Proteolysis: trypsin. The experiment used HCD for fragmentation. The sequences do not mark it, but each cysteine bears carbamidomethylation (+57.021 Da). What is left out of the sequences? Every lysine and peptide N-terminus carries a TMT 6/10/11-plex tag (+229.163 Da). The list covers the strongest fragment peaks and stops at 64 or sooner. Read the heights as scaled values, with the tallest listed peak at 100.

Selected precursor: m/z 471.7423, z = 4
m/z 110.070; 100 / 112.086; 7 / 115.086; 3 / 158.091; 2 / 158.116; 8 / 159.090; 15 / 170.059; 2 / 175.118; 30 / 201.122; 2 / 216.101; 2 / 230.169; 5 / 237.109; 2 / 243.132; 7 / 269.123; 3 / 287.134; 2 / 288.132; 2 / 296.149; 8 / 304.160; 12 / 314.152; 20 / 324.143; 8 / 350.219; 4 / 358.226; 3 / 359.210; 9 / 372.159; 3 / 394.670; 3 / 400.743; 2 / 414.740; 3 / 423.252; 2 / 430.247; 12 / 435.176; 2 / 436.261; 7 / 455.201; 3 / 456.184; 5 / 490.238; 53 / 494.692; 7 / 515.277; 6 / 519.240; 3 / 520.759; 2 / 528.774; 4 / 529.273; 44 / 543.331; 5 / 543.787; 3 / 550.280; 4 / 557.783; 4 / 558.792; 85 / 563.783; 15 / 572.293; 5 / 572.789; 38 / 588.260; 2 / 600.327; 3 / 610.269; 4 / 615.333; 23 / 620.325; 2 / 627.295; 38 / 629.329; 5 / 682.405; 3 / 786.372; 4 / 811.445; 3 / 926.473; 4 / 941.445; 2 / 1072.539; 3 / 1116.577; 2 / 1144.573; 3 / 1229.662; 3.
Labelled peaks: 175.118 (y1); 304.160 (y2); 490.238 (y3); 627.295 (y4); 314.152 (y4^2); 941.445 (y7); 359.210 (b1); 430.247 (b2); 543.331 (b3); 350.219 (b4^2); 414.740 (b5^2); 529.273 (b7^2); 1144.573 (b8); 572.789 (b8^2); 629.329 (b9^2); 158.091 (y1-NH3); 287.134 (y2-NH3); 237.109 (y3-NH3^2); 610.269 (y4-NH3); 682.405 (b4-NH3); 811.445 (b5-NH3); 926.473 (b6-NH3); 520.759 (b7-NH3^2); 563.783 (b8-H2O^2); 620.325 (b9-H2O^2); 1116.577 (a8); 201.122 (SI internal); 296.149 (HW-CO internal); 324.143 (HW internal); 110.070 (imm. H); 112.086 (imm. R-NH3); 159.090 (imm. W); 230.169 (tag ion)
Hits:
1. EAIREDNSIHWER (confident, 99%)
Calculated mass: 1882.9489 Da
Mass error: -4.6 ppm
Cleavages seen: 12 of 12
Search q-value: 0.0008
Order not shown by the fragments: none